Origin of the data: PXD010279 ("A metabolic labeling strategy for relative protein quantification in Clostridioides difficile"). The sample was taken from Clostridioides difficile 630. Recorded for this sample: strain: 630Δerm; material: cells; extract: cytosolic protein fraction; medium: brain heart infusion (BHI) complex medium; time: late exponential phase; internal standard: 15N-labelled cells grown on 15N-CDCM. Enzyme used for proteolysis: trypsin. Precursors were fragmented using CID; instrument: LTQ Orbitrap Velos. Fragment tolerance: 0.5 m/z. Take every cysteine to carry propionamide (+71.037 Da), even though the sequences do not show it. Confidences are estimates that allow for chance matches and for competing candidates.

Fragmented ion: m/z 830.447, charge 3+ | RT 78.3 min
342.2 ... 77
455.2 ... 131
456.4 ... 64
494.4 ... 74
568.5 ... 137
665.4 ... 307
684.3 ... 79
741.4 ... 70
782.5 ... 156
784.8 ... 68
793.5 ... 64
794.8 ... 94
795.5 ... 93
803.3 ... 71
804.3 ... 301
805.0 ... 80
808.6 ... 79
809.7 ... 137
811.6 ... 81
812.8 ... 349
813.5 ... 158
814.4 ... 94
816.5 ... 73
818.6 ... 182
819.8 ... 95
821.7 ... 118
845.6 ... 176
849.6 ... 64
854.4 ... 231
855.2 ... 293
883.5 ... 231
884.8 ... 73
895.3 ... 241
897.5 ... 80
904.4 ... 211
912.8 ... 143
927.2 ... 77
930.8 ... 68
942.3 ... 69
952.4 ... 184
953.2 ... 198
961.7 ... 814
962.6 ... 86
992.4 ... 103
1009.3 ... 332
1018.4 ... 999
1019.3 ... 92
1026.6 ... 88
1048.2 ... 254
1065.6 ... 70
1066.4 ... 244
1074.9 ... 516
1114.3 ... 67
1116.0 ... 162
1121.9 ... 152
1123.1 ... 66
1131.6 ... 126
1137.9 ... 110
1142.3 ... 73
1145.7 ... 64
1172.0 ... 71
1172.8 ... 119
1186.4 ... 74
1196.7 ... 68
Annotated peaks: 494.4 [y4]; 665.4 [y6]; 897.5 [y8]; 1026.6 [y9]; 1196.7 [y11]; 804.3 [y15^2]; 854.4 [y16^2]; 961.7 [y18^2]; 1018.4 [y19^2]; 1074.9 [y20^2]; 1131.6 [y21^2]; 342.2 [b3]; 455.2 [b4]; 568.5 [b5]; 782.5 [b7]; 883.5 [b8]; 1048.2 [b20^2]; 1121.9 [b21^2]; 845.6 [y16-H2O^2]; 1009.3 [y19-H2O^2]; 904.4 [y17^2 or b17-H2O^2]
Peptide matches:
#1 DLLLLDVTPLSLGIETMGNVM[Oxidation]TK [high, 98%]
Modifications: oxidation on M21
Formula: C109H189N25O36S2
Intensity explained: 53%
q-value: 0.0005
Organism: Clostridioides difficile
Measured neutral mass: 2488.319 Da
Stretches of unproven order: D1-L2, D6-V7, P9-L12, G13-I14, T16-M17, G18-N19, T22-K23